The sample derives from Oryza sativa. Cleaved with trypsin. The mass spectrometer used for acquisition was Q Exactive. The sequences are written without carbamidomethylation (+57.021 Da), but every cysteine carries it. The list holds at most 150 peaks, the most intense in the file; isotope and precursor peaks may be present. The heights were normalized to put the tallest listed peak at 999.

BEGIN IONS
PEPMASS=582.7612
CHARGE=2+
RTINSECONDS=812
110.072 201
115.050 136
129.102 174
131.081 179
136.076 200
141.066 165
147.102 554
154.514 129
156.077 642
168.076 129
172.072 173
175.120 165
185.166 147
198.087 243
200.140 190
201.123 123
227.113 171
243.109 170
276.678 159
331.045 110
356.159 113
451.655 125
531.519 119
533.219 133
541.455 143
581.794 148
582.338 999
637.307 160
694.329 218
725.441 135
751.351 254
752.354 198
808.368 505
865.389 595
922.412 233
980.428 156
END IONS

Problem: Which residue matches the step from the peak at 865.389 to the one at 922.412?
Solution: For a gap of 57.023, the match is glycine (G), with residue mass 57.021.

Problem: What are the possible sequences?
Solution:
- GGAGGGGGGGGGFGSR | 98%

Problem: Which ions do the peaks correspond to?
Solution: y11 at 865.389; y10 at 808.368; y9 at 751.351; y12 at 922.412; y8 at 694.329; y9 isotope at 752.354; internal-GGG at 172.072; b4 at 243.109; y1 at 175.120; y7 at 637.307; b2 at 115.050; b3-H2O at 168.076

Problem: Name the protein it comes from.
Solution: Glycine-rich protein 2 (OJ1020_C02.12, A0A0P0VE43), residues 80 to 95.